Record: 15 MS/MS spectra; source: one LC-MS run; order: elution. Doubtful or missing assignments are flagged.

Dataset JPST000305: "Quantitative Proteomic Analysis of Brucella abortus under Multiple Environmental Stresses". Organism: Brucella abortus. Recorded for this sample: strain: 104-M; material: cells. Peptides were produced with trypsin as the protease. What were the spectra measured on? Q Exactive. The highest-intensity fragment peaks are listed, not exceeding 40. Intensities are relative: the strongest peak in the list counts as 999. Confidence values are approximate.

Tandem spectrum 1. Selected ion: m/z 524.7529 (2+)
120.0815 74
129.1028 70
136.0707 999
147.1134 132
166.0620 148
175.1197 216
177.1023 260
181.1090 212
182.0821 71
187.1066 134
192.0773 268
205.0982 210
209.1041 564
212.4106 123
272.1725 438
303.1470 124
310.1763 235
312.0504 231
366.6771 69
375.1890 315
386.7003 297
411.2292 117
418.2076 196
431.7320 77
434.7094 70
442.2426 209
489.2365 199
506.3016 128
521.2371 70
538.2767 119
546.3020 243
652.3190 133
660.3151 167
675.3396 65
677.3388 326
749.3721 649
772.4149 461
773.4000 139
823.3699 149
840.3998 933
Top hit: not identified

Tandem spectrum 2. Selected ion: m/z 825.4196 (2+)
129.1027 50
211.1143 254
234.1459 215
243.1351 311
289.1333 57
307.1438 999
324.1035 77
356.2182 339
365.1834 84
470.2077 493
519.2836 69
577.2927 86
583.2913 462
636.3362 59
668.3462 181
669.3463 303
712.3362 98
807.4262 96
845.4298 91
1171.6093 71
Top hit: no confident match

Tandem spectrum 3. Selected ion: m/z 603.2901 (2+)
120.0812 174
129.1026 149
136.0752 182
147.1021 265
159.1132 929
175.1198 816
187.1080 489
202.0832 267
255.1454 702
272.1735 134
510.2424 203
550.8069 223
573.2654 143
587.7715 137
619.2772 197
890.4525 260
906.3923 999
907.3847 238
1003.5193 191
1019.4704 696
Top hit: SVLGTEFHC(cam)R
How sure: 75%
Other possibilities: something unlisted - 25%
Identified fragments:
immonium F: 120.0812
a2: 159.1132
y1: 175.1198
b2: 187.1080
y8++: 510.2424
y4: 619.2772
y7: 906.3923
y8: 1019.4704

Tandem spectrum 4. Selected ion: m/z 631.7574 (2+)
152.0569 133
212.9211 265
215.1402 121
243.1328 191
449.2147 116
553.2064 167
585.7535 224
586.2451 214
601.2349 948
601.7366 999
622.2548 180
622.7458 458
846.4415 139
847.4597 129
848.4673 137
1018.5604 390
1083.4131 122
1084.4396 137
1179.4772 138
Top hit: no confident match

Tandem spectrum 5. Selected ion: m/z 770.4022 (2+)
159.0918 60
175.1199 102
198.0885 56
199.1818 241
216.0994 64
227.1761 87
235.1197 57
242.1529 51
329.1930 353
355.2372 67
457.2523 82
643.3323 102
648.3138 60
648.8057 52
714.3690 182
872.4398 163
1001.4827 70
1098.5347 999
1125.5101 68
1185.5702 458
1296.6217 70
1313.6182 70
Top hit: ILQDRTGDGYVFR
How sure: 40%
Other possibilities: something unlisted - 60%
Identified fragments:
y1: 175.1199
a2: 199.1818
b2: 227.1761
b3: 355.2372
y11-H2O++: 648.3138
y11-NH3++: 648.8057
y10: 1185.5702
y11: 1313.6182

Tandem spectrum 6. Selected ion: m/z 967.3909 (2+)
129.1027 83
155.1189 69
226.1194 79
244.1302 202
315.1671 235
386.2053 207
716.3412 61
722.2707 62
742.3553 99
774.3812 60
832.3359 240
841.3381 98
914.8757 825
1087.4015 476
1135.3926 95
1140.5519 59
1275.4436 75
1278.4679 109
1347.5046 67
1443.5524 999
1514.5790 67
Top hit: unknown

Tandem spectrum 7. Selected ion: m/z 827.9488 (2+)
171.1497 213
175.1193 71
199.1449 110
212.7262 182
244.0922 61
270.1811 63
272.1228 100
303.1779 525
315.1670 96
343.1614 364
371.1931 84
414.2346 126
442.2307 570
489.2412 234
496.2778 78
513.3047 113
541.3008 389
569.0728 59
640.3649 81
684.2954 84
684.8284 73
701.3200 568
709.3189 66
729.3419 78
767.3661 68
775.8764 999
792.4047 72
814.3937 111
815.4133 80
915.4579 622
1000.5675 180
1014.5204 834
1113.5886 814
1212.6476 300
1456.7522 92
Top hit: no peptide assigned
Some peaks fit a peptide that may have been co-isolated: VVGDAVVVTIPDADQR (2+), giving y1 175.1193, b2 199.1449, y2 303.1779, b4 371.1931, b5 442.2307, y4 489.2412, b6 541.3008, b7 640.3649, y6 701.3200, y8 915.4579, y9 1014.5204, y10 1113.5886

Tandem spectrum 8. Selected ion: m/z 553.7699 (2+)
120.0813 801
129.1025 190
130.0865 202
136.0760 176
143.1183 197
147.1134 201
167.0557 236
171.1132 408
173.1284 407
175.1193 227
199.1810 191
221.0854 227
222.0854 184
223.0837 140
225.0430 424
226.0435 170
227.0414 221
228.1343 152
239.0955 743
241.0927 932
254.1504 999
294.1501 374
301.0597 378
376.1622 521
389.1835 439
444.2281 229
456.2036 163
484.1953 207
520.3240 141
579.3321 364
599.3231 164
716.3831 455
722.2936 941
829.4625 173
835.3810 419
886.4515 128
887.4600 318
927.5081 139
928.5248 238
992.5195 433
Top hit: unidentified

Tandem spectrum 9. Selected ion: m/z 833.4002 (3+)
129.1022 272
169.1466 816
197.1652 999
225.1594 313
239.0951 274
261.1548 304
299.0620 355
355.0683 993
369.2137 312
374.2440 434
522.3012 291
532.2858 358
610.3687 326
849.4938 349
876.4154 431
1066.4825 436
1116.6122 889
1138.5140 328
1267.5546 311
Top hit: unidentified

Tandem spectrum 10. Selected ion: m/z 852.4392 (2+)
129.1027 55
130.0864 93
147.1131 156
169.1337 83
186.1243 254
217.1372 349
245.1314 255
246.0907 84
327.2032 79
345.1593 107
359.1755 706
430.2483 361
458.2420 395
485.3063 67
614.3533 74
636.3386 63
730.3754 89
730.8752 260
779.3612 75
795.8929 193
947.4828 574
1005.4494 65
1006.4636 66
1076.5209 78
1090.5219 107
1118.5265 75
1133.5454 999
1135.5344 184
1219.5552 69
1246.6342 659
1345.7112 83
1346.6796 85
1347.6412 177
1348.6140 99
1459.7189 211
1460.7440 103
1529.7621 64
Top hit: unknown

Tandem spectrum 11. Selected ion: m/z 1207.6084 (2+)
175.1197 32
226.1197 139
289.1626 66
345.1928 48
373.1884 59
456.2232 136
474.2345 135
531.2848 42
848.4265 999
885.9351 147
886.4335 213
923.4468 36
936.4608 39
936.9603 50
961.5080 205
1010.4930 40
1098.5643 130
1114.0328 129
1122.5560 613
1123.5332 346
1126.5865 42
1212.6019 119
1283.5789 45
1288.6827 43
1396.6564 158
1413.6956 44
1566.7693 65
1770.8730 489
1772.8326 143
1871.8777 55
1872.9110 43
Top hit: none found

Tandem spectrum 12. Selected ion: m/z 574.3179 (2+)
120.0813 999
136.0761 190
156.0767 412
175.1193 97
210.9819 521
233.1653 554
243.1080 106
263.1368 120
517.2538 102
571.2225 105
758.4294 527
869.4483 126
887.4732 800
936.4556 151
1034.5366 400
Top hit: LFEGNWILR
How sure: 95%
Cleavages seen: 4 of 8
Taxon: Brucella abortus
Identified fragments:
immonium F: 120.0813
y1: 175.1193
a2: 233.1653
y6: 758.4294
y7-H2O: 869.4483
y7: 887.4732
y8: 1034.5366

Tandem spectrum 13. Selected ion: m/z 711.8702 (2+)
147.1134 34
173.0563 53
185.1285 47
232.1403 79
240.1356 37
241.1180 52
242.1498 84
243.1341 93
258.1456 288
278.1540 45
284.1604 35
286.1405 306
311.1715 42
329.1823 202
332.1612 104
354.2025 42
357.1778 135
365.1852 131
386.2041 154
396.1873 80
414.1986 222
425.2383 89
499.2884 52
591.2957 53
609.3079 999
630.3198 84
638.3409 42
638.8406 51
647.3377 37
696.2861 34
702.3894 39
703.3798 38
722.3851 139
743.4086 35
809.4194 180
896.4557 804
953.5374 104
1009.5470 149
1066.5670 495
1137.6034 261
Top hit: no reliable match

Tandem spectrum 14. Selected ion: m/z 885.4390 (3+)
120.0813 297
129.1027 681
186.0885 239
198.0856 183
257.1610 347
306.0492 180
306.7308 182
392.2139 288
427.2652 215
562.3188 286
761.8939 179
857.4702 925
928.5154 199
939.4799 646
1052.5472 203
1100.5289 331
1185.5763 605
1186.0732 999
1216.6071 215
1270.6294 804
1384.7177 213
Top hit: not identified

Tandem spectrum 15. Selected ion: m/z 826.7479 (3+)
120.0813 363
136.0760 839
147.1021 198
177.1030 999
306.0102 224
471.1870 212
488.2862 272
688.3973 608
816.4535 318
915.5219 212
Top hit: GFEPEAYTLYSYAAVQSLAQAAK
How sure: 60%
Other possibilities: something unlisted - 40%
Identified fragments:
immonium F: 120.0813
immonium Y: 136.0760
a2: 177.1030
y5: 488.2862
y7: 688.3973
y8: 816.4535
y9: 915.5219